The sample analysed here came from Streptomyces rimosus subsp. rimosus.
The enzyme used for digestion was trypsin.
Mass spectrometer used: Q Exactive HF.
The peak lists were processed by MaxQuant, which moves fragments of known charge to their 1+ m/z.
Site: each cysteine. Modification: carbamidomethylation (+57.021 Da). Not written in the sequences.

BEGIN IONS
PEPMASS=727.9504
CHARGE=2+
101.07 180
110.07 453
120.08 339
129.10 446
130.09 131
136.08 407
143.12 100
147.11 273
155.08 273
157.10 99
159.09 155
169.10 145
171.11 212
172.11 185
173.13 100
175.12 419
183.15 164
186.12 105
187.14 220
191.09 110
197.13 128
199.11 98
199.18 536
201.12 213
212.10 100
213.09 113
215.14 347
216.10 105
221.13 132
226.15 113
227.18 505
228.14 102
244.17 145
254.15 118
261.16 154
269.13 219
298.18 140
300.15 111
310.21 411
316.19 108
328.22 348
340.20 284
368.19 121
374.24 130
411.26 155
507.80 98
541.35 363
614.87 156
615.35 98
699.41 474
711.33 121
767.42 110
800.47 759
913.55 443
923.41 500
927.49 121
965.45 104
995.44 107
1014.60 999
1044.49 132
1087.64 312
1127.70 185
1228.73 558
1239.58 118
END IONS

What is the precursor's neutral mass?
1453.886 Da, from (m/z − 1.00728) × 2.

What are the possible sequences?
LLTLTLTGLRPEK, 95%

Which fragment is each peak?
  1014.60 y9
  800.47 y7
  1228.73 y11
  199.18 a2
  227.18 b2
  699.41 y6
  129.10 y1-H2O
  913.55 y8
  310.21 b3-H2O
  328.22 b3
  147.11 y1
  614.87 y11(2+)
  298.18 int. TLT-H2O
  130.09 y1-NH3
  316.19 int. TLT
  507.80 y9(2+)

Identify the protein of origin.
HTH-type transcriptional repressor KstR2 (kstR5, A0ABY3Z0C3), residues 184 to 196.

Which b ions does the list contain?
b2 and b3.

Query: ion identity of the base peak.
The peak at m/z 1014.60 is y9: the last 9 residues (TLTGLRPEK), charge 1+.